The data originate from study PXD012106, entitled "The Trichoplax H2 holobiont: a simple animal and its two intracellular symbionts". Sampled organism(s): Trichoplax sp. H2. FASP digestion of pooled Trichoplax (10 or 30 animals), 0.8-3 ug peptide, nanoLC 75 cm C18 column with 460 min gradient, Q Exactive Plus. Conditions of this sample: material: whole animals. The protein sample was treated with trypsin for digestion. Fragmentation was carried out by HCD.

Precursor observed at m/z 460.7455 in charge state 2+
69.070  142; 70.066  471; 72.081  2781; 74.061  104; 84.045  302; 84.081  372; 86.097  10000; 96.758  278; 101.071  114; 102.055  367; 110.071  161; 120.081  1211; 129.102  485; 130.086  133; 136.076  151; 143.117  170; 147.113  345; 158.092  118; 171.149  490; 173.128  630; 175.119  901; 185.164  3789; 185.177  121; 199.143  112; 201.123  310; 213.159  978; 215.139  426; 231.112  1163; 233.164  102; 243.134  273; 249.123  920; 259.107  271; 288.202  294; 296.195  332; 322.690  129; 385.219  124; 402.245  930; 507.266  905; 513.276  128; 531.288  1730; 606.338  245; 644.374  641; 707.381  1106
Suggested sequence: EFIENIR, 99%
Monoisotopic mass: 919.4763 Da | Explained intensity: 54% | Cleavages seen: 5 of 6 | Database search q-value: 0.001
Peak labels: 175.119 [y1], 288.202 [y2], 402.245 [y3], 531.288 [y4], 644.374 [y5], 322.690 [y5^2], 158.092 [y1-NH3], 385.219 [y3-NH3], 513.276 [y4-H2O], 259.107 [b2-H2O], 102.055 [a1], 249.123 [a2], 215.139 [int IE-CO], 243.134 [int IE], 84.045 [E-H2O immonium], 86.097 [L/I immonium], 120.081 [F immonium]